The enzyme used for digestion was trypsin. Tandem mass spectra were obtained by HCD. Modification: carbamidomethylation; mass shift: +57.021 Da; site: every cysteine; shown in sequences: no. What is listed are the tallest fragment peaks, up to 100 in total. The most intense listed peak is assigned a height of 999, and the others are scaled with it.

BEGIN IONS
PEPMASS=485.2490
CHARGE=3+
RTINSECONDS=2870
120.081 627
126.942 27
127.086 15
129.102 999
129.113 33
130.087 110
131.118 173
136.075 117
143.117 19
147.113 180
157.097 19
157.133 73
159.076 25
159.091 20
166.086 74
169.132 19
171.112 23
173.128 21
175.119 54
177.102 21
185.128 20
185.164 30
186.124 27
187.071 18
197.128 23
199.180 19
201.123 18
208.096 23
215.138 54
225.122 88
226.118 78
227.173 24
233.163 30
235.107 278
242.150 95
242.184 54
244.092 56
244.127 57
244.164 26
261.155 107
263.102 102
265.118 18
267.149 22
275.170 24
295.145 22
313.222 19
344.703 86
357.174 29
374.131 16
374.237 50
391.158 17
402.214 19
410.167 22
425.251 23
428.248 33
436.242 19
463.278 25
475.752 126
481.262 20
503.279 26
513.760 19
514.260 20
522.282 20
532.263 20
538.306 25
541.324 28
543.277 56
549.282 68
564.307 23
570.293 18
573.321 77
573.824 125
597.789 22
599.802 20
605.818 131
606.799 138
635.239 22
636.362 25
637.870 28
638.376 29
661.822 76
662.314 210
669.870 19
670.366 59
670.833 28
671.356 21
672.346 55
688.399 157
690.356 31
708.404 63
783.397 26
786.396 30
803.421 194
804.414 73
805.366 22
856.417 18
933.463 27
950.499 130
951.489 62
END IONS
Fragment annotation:
m/z 147.11: y1 +K
m/z 261.16: y2 +N
m/z 374.24: y3 +L
m/z 503.28: y4 +E
m/z 688.40: y6 +GK
m/z 344.70: y6^2
m/z 803.42: y7 +D
m/z 402.21: y7^2
m/z 950.50: y8 +F
m/z 475.75: y8^2
m/z 549.28: y9^2 +F
m/z 606.80: y10^2 +D
m/z 670.83: y11^2 +Q
m/z 242.15: b2 +LQ
m/z 357.17: b3 +D
m/z 129.10: y1-H2O
m/z 130.09: y1-NH3
m/z 244.13: y2-NH3
m/z 786.40: y7-NH3
m/z 597.79: y10-H2O^2
m/z 661.82: y11-H2O^2
m/z 662.31: y11-NH3^2
m/z 225.12: b2-NH3
m/z 805.37: b7-H2O
m/z 933.46: b8-H2O
m/z 186.12: GK internal
m/z 235.11: DF-CO internal
m/z 244.09: QD internal
m/z 263.10: DF internal
m/z 267.15: FF-CO internal
m/z 295.15: FF internal
m/z 391.16: QDF internal
m/z 410.17: DFF internal
m/z 428.25: GKEL internal
m/z 120.08: immonium F
Plausible peptides: {"LQDFFDGKELNK": "high"}
Modified residues: none; Molecular formula: C66H100N16O21; Monoisotopic mass: 1452.7249 Da; Error: +0.2 ppm; Share of listed intensity explained: 64%; Backbone bonds with an ion: 10 of 11; Precursor neutral mass: 1452.725 Da; Residues the ladder does not order: G7-K8